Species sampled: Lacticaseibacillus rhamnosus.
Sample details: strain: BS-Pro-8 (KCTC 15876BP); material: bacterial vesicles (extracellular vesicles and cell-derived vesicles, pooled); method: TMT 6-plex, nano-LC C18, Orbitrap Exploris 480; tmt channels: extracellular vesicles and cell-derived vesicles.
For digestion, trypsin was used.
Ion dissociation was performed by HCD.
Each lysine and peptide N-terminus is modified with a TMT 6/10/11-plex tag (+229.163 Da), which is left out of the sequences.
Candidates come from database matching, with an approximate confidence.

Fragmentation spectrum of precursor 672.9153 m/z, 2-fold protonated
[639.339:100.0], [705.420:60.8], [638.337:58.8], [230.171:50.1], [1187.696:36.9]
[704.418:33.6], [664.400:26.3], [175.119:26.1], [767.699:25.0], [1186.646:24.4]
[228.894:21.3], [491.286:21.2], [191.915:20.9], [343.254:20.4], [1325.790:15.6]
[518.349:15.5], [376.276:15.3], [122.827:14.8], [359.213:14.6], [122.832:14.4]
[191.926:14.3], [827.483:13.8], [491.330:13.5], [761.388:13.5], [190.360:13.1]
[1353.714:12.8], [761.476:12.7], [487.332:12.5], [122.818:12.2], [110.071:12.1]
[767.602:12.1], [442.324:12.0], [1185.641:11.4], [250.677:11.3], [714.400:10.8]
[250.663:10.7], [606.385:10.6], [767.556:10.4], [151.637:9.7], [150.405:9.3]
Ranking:
1. ENQLIAAK (good)
Modified residues: only the fixed ones
Molecular formula: C54[13C]8H107N13[15N]2O17
Theoretical neutral mass: 1343.8178 Da
Precursor mass error: -1.3 ppm
Share of listed intensity explained: 17%
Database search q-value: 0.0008
Measured neutral mass: 1343.816 Da
Marked peaks:
376.276	y1
518.349	y3
359.213	b1
714.400	b4
827.483	b5
664.400	prec-NH3^2
230.171	tag ion